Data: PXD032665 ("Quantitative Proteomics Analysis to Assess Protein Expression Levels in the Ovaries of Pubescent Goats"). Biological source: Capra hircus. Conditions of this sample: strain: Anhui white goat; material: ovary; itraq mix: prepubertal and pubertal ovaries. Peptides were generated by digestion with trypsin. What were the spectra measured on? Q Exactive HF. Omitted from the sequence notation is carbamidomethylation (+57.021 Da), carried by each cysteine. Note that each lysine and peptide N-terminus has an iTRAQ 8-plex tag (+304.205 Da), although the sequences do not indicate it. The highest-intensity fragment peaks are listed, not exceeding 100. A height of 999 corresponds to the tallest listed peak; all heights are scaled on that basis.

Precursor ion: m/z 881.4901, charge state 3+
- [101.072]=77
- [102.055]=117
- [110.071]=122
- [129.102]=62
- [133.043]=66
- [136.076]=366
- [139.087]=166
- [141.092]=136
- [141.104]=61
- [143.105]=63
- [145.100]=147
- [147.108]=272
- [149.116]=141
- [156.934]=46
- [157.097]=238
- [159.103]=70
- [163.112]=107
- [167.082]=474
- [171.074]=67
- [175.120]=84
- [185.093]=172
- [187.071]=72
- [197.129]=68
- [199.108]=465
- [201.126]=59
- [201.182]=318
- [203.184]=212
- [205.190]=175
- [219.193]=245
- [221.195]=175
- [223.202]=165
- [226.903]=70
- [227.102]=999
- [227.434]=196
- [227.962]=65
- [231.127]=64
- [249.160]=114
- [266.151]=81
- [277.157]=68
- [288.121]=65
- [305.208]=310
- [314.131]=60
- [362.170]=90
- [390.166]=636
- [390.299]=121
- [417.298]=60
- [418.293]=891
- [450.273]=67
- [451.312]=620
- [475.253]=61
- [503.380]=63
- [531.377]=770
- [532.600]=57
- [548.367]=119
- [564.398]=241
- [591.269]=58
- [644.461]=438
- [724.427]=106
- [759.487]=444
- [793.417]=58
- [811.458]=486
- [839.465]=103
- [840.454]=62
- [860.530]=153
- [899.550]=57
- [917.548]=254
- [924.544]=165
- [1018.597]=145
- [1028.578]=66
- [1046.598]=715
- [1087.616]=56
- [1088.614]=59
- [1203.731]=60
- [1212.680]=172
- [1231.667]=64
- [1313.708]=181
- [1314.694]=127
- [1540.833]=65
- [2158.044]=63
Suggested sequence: ILIDTGEPSVPEYISCLK
How sure: firm
Monoisotopic mass: 2641.4498 Da; Precursor mass error: -0.5 ppm; Bonds covered: 14 of 17; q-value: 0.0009; Precursor neutral mass: 2641.448 Da
Peak identities:
ion	m/z
imm. E	102.055
imm. C(cam)	133.043
imm. Y	136.076
int GE	187.071
int VP	197.129
int EP-CO	199.108
int EP	227.102
cleaved tag	305.208
int EPS	314.131
int PEY	390.166
a1	390.299
b1	418.293
y1	451.312
a2	503.380
b2	531.377
y2	564.398
b3	644.461
y3	724.427
b4	759.487
y4	811.458
b5	860.530
b6-H2O	899.550
b6	917.548
y5	924.544
a7	1018.597
b7-H2O	1028.578
b7	1046.598
y6	1087.616
y6 iso1	1088.614
b9-H2O	1212.680
y8	1313.708